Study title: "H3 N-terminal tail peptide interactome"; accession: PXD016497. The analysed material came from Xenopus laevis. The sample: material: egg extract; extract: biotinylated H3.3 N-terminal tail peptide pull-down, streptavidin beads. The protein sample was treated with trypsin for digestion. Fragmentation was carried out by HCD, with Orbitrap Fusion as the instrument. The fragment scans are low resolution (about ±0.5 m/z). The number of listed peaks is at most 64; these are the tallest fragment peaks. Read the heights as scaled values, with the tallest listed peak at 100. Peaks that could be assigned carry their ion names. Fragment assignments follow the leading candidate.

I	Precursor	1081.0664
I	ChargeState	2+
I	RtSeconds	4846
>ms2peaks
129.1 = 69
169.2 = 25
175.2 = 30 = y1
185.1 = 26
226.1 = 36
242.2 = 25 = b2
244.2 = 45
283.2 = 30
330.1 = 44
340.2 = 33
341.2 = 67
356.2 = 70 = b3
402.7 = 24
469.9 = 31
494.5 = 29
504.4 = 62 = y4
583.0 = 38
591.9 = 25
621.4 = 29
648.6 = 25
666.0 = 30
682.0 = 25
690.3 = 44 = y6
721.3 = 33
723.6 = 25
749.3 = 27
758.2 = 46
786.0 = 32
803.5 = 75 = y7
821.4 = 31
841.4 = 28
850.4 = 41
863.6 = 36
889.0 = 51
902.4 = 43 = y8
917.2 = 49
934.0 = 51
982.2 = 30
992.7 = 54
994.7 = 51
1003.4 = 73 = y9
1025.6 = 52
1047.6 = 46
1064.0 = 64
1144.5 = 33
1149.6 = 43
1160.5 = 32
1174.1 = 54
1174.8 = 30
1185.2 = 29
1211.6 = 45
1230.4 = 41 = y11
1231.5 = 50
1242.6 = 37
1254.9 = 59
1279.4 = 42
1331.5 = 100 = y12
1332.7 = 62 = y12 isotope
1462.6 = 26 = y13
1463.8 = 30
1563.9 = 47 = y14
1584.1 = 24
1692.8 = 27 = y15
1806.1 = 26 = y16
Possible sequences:
#1 LQNLETMTNLTVLSVQSNR (0.99)
Modified residues: none | Intensity explained: 28% | Backbone bonds with an ion: 13 of 18 | From protein: Protein phosphatase 1 regulatory subunit 7 (ppp1r7.L, A0A974CW24) | Species: Xenopus laevis | Measured neutral mass: 2160.118 Da | Order taken from the database: L1-Q2, N9-L10, S14-V15, Q16-N18